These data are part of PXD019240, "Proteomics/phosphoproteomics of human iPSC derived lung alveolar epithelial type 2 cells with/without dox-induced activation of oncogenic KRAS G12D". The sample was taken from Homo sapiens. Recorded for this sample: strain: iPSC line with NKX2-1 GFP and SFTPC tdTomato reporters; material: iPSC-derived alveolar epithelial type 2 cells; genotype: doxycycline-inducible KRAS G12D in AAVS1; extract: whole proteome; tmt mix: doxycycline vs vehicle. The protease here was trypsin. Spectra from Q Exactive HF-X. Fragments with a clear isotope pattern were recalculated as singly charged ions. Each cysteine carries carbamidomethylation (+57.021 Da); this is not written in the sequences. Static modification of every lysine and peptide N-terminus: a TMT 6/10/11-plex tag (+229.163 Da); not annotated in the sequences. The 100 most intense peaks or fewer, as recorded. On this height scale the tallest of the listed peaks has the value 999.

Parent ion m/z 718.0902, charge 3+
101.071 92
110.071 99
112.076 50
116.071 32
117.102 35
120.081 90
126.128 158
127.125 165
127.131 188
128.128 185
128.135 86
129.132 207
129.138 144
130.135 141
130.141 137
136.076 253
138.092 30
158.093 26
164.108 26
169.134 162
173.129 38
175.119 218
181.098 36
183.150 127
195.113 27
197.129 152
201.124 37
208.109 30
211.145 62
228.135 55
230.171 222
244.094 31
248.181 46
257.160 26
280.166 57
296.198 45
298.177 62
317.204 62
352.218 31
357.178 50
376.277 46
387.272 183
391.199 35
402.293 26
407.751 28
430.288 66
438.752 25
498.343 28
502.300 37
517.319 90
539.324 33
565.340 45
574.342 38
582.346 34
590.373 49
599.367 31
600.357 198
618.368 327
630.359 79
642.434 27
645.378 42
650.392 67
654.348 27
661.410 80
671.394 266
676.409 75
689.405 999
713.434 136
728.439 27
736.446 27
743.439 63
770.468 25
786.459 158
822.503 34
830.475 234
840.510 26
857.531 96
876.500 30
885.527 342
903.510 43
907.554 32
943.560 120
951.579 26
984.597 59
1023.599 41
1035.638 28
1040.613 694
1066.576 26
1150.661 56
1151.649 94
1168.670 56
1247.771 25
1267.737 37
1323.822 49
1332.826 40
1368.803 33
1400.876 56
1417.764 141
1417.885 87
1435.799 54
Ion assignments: 175.119 -> y1 | 387.272 -> y3 | 502.300 -> y4 | 630.359 -> y5 | 743.439 -> y6 | 830.475 -> y7 | 943.560 -> y8 | 1040.613 -> y9 | 1168.670 -> y10 | 1267.737 -> y11 | 317.204 -> b1 | 430.288 -> b2 | 517.319 -> b3 | 618.368 -> b4 | 689.405 -> b5 | 786.459 -> b6 | 885.527 -> b7 | 984.597 -> b8 | 158.093 -> y1-NH3 | 257.160 -> y2-NH3 | 1150.661 -> y10-H2O | 1151.649 -> y10-NH3 | 600.357 -> b4-H2O | 671.394 -> b5-H2O | 402.293 -> a2 | 590.373 -> a4 | 661.410 -> a5 | 857.531 -> a7 | 169.134 -> int PV-CO | 173.129 -> int LS-CO | 183.150 -> int PL-CO | 197.129 -> int PV | 201.124 -> int LS | 211.145 -> int PL | 228.135 -> int VQ | 244.094 -> int QD | 280.166 -> int PLS-H2O | 296.198 -> int PVV | 298.177 -> int PLS | 357.178 -> int IQD | 539.324 -> int PLSIQ | 654.348 -> int PLSIQD | 101.071 -> immonium Q | 230.171 -> intact tag | 126.128 -> tag reporter | 127.125 -> tag reporter | 127.131 -> tag reporter | 128.128 -> tag reporter | 128.135 -> tag reporter | 129.132 -> tag reporter | 129.138 -> tag reporter | 130.135 -> tag reporter | 130.141 -> tag reporter
Candidates, best first:
1. SLSTAPVVQPLSIQDLVR | almost certain
Calculated monoisotopic mass: 2151.2466 Da
Error: +1.0 ppm
Intensity explained: 76%
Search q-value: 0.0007
Protein match: Brefeldin A-inhibited guanine nucleotide-exchange protein 3 (ARFGEF3, Q5TH69)
Protein's organism: Homo sapiens
Precursor neutral mass: 2151.249 Da
Stretches of unproven order: L16-V17